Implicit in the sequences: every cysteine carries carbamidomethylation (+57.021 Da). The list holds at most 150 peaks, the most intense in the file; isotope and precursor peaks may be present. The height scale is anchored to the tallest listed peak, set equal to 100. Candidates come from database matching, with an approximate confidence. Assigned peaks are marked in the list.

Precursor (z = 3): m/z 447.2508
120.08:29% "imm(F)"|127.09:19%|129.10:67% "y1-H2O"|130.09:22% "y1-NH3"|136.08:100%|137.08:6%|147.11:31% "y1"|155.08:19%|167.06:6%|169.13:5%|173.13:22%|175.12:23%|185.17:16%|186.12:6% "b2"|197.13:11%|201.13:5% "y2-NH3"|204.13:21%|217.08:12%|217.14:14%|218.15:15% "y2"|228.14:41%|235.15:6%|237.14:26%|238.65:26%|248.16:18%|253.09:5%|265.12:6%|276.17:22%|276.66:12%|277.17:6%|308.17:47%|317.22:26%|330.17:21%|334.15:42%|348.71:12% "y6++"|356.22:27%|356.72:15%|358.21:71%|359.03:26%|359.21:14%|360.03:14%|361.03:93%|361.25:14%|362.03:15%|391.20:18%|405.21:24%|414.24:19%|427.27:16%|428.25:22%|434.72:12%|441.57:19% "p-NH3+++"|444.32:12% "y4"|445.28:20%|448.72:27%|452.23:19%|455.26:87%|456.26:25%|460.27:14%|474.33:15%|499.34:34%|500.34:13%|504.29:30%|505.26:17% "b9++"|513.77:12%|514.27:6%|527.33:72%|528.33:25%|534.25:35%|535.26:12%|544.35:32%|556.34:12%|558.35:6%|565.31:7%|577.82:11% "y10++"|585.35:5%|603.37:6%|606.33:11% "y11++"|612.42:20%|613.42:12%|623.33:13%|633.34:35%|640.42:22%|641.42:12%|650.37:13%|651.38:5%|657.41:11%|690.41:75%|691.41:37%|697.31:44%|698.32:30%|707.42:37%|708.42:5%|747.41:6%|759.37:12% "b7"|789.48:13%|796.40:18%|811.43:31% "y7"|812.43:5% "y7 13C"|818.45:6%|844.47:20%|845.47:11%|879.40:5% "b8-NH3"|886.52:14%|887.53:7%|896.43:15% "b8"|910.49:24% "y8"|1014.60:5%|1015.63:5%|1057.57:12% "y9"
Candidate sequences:
  KGPFVDDHLLAK (very likely)
Modified residues: none
Precursor mass error: +0.7 ppm
Matched intensity: 16%
Bond coverage: 11 of 11
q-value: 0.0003
Order not fixed by the main ion series: none

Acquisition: The peptides result from digestion with trypsin. The measurements used Q Exactive as the mass spectrometer and HCD for fragmentation.